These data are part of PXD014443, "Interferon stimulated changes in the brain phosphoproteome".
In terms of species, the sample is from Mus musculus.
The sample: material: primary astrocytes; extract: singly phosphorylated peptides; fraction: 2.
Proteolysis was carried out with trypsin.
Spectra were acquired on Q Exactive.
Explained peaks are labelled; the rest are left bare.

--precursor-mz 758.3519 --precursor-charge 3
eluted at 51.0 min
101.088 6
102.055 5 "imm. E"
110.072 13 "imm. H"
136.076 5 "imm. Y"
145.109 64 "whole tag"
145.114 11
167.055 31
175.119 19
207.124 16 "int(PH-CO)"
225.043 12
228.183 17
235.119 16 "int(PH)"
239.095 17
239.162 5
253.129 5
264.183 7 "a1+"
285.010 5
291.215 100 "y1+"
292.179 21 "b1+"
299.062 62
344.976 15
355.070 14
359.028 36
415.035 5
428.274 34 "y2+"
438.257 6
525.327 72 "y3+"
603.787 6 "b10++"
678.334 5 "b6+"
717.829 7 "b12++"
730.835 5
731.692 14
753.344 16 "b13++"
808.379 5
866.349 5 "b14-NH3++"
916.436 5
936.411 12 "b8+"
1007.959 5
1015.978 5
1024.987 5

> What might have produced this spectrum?
(+144.10)-FAGSGNEENRNNAY(+79.97)PHK(+144.10)
ID confidence: near certain, 99%

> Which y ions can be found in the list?
y1, y2 and y3.

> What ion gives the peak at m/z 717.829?
At m/z 717.829 the ion is b12++, which denotes the first 12 residues (FAGSGNEENRNN), charge 2+.

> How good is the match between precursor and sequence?
That is an error of +3.2 ppm, since the calculated m/z is 758.3495.